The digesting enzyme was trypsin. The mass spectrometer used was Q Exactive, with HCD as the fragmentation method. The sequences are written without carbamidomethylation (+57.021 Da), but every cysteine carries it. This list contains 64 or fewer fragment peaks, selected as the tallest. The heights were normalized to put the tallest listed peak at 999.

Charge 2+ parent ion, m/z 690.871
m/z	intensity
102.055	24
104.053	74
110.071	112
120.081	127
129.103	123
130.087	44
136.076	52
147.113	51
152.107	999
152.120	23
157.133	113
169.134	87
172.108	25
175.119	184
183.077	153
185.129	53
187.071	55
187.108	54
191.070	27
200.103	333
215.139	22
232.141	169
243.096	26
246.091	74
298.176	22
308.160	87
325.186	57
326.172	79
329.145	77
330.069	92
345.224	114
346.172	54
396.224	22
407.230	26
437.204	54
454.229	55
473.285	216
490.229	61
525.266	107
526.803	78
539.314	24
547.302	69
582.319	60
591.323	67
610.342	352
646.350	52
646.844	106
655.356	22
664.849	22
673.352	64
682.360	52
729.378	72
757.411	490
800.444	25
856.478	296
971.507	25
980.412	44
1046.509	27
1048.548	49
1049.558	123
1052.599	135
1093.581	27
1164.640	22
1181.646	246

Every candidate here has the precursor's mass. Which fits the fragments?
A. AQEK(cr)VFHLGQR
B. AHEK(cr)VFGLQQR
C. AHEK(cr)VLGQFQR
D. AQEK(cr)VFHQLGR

(D)

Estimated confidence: very strong
Explained peaks: 757.411 is y6 | 610.342 is y5 | 200.103 is b2 | 856.478 is y7 | 1181.646 is y9 | 473.285 is y4 | 175.119 is y1 | 232.141 is y2 | 183.077 is b2-NH3 | 1052.599 is y8 | 120.081 is immonium F | 345.224 is y3 | 110.071 is immonium H | 525.266 is b4 | 646.844 is y10-NH3(2+) | 308.160 is int(EK(cr)-H2O) | 326.172 is int(EK(cr)) | 526.803 is y8(2+) | 329.145 is b3 | 591.323 is y9(2+) | 582.319 is y9-H2O(2+) | 454.229 is int(QEK(cr)) | 682.360 is precursor-NH3(2+) | 646.350 is y10-H2O(2+) | 172.108 is a2 | 102.055 is immonium E | 655.356 is y10(2+) | 298.176 is int(EK(cr)-CO)